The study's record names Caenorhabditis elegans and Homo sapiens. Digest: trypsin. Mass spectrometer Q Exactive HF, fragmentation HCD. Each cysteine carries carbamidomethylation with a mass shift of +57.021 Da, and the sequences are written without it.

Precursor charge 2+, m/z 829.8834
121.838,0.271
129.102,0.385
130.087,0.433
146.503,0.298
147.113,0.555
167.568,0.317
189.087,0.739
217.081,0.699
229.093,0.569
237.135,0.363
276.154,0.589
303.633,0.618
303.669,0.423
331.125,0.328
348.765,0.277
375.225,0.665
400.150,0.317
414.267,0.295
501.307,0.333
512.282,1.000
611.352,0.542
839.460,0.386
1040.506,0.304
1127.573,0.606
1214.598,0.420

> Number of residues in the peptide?
15 residues in total.

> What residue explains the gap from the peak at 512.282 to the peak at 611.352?
A residue mass of 99.068, that of valine (V), matches the observed gap of 99.070.

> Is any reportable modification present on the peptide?
Nope.

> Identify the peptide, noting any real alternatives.
SENNSSNSDIVHVEK
ID confidence: 99%

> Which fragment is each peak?
y1 at 147.11, y2 at 276.15, y3 at 375.23, y4 at 512.28, y5 at 611.35, y7 at 839.46, y10 at 1127.57, y11 at 1214.60, b2 at 217.08, b3 at 331.13, y1-H2O at 129.10, y1-NH3 at 130.09, a2 at 189.09, NN internal at 229.09, VH internal at 237.14